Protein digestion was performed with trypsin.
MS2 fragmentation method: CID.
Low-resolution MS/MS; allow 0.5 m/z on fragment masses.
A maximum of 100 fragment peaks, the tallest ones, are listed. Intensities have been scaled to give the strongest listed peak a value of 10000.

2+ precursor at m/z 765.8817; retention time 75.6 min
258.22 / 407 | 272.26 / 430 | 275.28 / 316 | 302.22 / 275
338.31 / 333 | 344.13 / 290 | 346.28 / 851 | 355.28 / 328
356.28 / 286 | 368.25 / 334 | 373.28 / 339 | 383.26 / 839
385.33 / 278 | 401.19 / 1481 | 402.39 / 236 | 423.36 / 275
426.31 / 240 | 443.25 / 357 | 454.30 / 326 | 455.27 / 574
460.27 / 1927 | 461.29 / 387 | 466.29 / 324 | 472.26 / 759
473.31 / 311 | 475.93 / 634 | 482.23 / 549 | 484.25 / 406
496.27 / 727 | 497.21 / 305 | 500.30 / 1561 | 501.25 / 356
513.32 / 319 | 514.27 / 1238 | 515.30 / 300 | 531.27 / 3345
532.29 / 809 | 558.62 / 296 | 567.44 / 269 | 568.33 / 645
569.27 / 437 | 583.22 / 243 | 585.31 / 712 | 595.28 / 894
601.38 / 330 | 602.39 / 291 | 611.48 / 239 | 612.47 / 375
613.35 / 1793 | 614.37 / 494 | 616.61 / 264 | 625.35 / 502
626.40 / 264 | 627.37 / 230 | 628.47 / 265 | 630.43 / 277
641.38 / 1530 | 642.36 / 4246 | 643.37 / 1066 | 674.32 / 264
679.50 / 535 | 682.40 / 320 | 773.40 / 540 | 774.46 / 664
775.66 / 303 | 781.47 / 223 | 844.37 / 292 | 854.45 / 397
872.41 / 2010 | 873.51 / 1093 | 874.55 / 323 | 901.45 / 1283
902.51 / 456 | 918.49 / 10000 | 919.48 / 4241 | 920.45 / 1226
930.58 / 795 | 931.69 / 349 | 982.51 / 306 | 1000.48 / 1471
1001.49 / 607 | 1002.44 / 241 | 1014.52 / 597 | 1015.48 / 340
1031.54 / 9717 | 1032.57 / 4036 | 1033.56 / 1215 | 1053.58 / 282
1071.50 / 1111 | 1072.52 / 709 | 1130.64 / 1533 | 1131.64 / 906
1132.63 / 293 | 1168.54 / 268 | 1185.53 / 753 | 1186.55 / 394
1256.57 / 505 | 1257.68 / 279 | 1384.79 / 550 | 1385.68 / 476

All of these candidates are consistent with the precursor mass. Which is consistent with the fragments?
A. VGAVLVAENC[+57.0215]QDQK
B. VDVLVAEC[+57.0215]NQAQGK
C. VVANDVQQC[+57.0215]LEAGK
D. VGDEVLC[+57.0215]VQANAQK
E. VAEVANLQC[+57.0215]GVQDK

It is D, VGDEVLC[+57.0215]VQANAQK.

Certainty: confident, 99%
Annotation:
258.22 → y2-NH3
272.26 → b3
275.28 → y2
346.28 → y3
373.28 → a4
383.26 → b4-H2O
401.19 → b4
402.39 → b4 isotope
443.25 → y4-NH3
460.27 → y4
461.29 → y4 isotope
472.26 → a5
482.23 → b5-H2O
500.30 → b5
501.25 → b5 isotope
513.32 → y5-H2O
514.27 → y5-NH3
515.30 → y5-NH3 isotope
531.27 → y5
532.29 → y5 isotope
585.31 → a6
595.28 → b6-H2O
613.35 → b6
614.37 → b6 isotope
641.38 → y6-H2O
642.36 → y6-NH3
643.37 → y6-NH3 isotope
773.40 → b7
854.45 → b8-H2O
872.41 → b8
873.51 → b8 isotope
901.45 → y8-NH3
902.51 → y8-NH3 isotope
918.49 → y8
919.48 → y8 isotope
982.51 → b9-H2O
1000.48 → b9
1001.49 → b9 isotope
1014.52 → y9-NH3
1015.48 → y9-NH3 isotope
1031.54 → y9
1032.57 → y9 isotope
1053.58 → b10-H2O
1071.50 → b10
1072.52 → b10 isotope
1130.64 → y10
1131.64 → y10 isotope
1168.54 → b11-NH3
1185.53 → b11
1186.55 → b11 isotope
1256.57 → b12
1257.68 → b12 isotope
1384.79 → b13
1385.68 → b13 isotope